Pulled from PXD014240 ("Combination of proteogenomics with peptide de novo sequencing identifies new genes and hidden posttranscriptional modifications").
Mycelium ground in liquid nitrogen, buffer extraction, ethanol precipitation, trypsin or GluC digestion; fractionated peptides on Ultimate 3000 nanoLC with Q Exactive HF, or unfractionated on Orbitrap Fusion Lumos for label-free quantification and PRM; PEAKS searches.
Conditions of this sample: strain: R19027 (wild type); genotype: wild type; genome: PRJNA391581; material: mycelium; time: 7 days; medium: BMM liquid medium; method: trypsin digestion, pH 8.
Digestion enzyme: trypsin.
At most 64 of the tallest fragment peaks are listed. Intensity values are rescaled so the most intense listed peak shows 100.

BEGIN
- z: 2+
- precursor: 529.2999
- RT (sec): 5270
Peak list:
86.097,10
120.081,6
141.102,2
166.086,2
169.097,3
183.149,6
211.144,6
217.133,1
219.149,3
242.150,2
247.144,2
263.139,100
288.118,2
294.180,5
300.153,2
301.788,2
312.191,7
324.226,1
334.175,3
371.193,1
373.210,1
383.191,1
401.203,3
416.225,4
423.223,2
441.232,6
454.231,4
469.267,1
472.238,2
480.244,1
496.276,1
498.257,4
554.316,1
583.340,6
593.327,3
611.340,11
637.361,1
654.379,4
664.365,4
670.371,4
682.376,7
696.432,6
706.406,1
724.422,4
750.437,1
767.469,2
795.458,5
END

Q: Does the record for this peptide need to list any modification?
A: None to report.

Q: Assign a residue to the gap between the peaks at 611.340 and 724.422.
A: Observed difference: 113.082. Matching residue: leucine or isoleucine (L/I). Residue mass: 113.084.

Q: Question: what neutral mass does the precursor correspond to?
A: Subtract 1.00728 from the m/z and multiply the result by 2: 1056.585 Da.

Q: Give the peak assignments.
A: {"y(1) +F": 166.086, "y(2) +P": 263.139, "y(3) +A": 334.175, "b(2) +LP": 211.144, "b(3) +I": 324.226, "b(5) +TE": 554.316, "b(6) +G": 611.340, "b(7) +L": 724.422, "b(8) +A": 795.458, "b(6)-H2O": 593.327, "b(7)-H2O": 706.406, "a(2)": 183.149, "a(6)": 583.340, "a(7)": 696.432, "a(8)": 767.469, "internal AP-CO": 141.102, "internal AP": 169.097, "internal GLA": 242.150, "internal TEG": 288.118, "internal PIT-H2O": 294.180, "internal EGL": 300.153, "internal PIT": 312.191, "internal EGLA": 371.193, "internal ITEG": 401.203, "internal PITE": 441.232, "internal PITEG": 498.257, "imm L/I": 86.097, "imm F": 120.081}

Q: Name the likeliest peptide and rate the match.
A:
#1 LPITEGLAPF [99%]